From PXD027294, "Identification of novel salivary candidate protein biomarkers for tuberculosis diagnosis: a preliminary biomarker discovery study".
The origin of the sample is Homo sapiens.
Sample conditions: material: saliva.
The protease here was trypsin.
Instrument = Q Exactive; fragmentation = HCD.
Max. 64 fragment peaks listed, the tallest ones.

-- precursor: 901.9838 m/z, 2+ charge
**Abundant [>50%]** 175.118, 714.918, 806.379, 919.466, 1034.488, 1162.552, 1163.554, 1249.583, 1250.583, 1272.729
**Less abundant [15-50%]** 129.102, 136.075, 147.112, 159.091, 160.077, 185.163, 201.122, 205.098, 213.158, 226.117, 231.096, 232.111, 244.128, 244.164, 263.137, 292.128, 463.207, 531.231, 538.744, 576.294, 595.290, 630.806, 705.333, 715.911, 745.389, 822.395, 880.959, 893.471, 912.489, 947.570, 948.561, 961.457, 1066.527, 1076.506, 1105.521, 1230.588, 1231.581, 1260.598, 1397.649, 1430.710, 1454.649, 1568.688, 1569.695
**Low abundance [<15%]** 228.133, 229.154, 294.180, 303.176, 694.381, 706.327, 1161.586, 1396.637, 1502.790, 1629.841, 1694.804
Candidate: C[Carbamidomethyl]VDRPVEGYLAVAVVR
Confidence in the match: 99%
Molecular formula: C79H131N23O23S | Theoretical neutral mass: 1801.9509 Da | Taxon: Homo sapiens | Neutral mass: 1801.953 Da | Specificity: one end was not made by the enzyme
Explained peaks: 1272.729 -> y12; 714.918 -> y13^2+; 175.118 -> y1; 893.471 -> p-NH3^2+; 232.111 -> a2; 531.231 -> b4; 947.570 -> y9; 136.075 -> immonium Y; 630.806 -> b11^2+; 1260.598 -> b11; 595.290 -> b10^2+; 1430.710 -> b13; 538.744 -> b9^2+